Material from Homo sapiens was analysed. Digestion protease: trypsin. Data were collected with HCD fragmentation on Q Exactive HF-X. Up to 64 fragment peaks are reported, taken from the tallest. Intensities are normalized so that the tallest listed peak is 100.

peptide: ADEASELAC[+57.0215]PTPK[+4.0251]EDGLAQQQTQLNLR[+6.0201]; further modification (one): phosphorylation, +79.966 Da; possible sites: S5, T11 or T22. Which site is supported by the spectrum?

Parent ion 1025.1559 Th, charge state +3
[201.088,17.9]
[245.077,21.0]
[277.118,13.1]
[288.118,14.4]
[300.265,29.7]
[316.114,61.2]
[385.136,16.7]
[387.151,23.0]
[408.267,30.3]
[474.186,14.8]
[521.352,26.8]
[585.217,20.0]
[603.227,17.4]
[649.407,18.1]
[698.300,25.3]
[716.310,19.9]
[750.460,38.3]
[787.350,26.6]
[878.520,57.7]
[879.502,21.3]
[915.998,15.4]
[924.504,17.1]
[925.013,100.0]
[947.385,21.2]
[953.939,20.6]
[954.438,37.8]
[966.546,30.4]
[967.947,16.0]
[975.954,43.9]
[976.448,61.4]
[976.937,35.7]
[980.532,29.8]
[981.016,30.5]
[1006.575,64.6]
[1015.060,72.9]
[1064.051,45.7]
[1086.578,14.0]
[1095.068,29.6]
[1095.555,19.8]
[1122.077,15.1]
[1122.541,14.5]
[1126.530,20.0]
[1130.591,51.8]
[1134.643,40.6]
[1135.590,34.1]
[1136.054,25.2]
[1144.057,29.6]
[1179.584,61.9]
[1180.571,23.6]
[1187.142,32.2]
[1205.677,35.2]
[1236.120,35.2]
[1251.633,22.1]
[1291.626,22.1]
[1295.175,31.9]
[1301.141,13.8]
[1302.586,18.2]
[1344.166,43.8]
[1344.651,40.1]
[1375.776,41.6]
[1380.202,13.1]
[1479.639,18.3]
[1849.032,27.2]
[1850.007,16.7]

Modification site T11, peptide ADEASELAC[+57.0215]PT[+79.9663]PK[+4.0251]EDGLAQQQTQLNLR[+6.0201]. Modification at T11 explains y18^2+ at 1064.051, y20^2+ at 1179.584 and y21^2+ at 1236.120; modification at S5 does not. The ions y7 at 878.520, y16^2+ at 925.013 and y8 at 1006.575 fit T11 and not T22.

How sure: very high, 99%
Fragment matches: y3 (408.27); y4 (521.35); y5 (649.41); y6 (750.46); y7 (878.52); y8 (1006.58); y9 (1134.64); y10 (1205.68); y12 (1375.78); y16 (1849.03); y16^2+ (925.01); y18^2+ (1064.05); y19^2+ (1144.06); y20^2+ (1179.58); y21^2+ (1236.12); y23^2+ (1344.17); b3 (316.11); b4 (387.15); b5 (474.19); b6 (603.23); b7 (716.31); b8 (787.35); b9 (947.39); y16-H2O^2+ (916.00); y17-H3PO4^2+ (966.55); y18-H3PO4^2+ (1015.06); y19-H3PO4^2+ (1095.07); y20-H3PO4^2+ (1130.59); y21-H3PO4^2+ (1187.14); y22-H2O^2+ (1291.63); y23-H3PO4^2+ (1295.18); b6-H2O (585.22); b7-H2O (698.30); a3 (288.12); int(EA) (201.09); int(DE) (245.08)